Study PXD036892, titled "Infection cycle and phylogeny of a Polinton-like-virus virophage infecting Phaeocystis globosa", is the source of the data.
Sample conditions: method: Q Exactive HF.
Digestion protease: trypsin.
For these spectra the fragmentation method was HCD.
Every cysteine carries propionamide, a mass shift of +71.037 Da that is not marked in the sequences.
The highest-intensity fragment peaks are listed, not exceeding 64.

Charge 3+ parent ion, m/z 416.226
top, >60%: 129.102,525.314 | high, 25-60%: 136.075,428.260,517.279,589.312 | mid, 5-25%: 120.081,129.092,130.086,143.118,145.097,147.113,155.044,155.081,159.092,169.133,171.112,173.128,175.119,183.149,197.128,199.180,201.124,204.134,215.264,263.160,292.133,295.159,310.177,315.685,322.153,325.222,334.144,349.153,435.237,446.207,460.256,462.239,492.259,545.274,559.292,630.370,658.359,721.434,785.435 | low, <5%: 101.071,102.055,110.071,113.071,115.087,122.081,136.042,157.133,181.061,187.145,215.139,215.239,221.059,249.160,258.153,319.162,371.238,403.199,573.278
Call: LGM[Dioxidation]KPVPGIM[Oxidation]R [90%]
Formula: C53H95N15O15S2; Calculated mass: 1245.6573 Da; Matched intensity: 48%; Cleavages seen: 9 of 10; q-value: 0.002; Stretches of unproven order: L1-G2
Annotation: 175.12: y1, 322.15: y2, 435.24: y3, 492.26: y4, 589.31: y5, 295.16: y5 2+, 785.44: y7, 171.11: b2, 334.14: b3, 462.24: b4, 559.29: b5, 658.36: b6, 258.15: y2-CH4SO, 371.24: y3-CH4SO, 428.26: y4-CH4SO, 525.31: y5-CH4SO, 263.16: y5-CH4SO 2+, 721.43: y7-CH4SO, 143.12: a2, 325.22: int. KPV, 349.15: int. GM[Dioxidation]K, 446.21: int. GM[Dioxidation]KP